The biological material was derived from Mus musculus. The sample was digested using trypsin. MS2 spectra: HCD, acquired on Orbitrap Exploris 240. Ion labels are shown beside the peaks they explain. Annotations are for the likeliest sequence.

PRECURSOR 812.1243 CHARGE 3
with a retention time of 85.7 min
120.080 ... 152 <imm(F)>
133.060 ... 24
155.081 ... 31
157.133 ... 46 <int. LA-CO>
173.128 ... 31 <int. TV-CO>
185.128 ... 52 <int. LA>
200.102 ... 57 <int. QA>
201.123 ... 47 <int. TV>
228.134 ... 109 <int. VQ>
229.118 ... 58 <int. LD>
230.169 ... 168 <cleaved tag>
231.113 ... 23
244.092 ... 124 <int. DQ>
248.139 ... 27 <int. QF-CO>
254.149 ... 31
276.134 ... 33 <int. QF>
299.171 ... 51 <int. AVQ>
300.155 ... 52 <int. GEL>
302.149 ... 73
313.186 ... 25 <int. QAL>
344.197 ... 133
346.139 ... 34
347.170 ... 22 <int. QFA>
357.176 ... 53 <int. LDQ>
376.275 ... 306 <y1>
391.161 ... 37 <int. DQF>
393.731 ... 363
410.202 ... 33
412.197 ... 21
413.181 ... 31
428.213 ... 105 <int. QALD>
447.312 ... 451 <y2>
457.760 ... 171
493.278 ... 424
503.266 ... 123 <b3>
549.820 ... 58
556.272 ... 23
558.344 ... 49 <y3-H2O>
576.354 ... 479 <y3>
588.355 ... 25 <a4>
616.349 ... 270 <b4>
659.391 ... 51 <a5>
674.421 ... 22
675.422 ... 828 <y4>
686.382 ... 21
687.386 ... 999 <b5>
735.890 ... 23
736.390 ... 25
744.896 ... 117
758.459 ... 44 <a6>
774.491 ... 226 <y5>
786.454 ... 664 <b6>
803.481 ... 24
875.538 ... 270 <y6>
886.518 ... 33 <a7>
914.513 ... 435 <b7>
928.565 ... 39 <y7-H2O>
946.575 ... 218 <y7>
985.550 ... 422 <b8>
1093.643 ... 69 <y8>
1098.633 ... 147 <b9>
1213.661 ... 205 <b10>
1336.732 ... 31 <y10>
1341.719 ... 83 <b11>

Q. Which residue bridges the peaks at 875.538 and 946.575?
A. A residue mass of 71.037, that of alanine (A), matches the observed gap of 71.037.

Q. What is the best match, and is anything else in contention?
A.
  [+229.1629]-SGELAVQALDQFATVVEAK[+229.1629]	very strong